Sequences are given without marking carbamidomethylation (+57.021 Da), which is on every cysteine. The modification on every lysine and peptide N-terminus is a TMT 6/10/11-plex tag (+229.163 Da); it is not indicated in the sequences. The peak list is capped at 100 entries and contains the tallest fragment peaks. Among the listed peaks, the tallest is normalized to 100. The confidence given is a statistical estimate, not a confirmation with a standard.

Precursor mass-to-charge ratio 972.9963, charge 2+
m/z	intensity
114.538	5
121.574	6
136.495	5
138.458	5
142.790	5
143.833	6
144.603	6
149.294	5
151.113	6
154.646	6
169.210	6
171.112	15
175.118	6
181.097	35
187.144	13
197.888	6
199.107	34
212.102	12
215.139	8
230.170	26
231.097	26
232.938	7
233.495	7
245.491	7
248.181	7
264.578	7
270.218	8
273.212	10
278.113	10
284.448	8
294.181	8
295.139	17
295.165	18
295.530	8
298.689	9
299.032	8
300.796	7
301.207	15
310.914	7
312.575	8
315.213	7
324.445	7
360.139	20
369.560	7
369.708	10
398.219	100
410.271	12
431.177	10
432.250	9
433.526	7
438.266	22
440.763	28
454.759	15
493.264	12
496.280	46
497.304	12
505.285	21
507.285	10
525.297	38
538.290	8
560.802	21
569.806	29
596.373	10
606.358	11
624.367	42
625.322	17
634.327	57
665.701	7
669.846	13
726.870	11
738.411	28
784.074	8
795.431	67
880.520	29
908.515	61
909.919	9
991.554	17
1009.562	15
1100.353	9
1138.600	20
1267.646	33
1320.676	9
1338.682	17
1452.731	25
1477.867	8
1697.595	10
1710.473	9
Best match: AHSVNGITEEANPTIY (firm)
Modified residues: only the fixed ones | Chemical formula: C82[13C]4H134N21[15N]O29 | Precursor error: -0.6 ppm | Intensity explained: 67% | Cleavages seen: 13 of 15 | Protein match: Cold shock domain-containing protein E1 (Csde1, Q91W50) | Peptide ends: one end was not made by the enzyme | Order not shown by the fragments: P13-T14, I15-Y16
Peak labels: internal-GI 171.112, internal-PT-H2O 181.097, internal-IT-CO 187.144, internal-PT 199.107, internal-NP 212.102, internal-IT 215.139, cleaved tag 230.170, internal-TE 231.097, a1 273.212, y2 295.165, b1 301.207, internal-TEE 360.139, a2 410.271, internal-TEEA 431.177, b2 438.266, y4 493.264, b8-H2O 2+ 496.280, a3 497.304, b8 2+ 505.285, b3-H2O 507.285, b3 525.297, b9-H2O 2+ 560.802, b9 2+ 569.806, a4 596.373, b4-H2O 606.358, b4 624.367, b10-H2O 2+ 625.322, b10 2+ 634.327, b11 2+ 669.846, b12 2+ 726.870, b5 738.411, b6 795.431, a7 880.520, b7 908.515, b8-H2O 991.554, b8 1009.562, b9 1138.600, b10 1267.646, b11-H2O 1320.676, b11 1338.682, b12 1452.731

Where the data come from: Biological source: Mus musculus. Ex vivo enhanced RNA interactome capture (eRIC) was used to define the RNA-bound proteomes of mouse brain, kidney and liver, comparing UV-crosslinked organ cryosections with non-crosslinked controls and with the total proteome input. The protease here was trypsin. Source instrument: Orbitrap Fusion Lumos.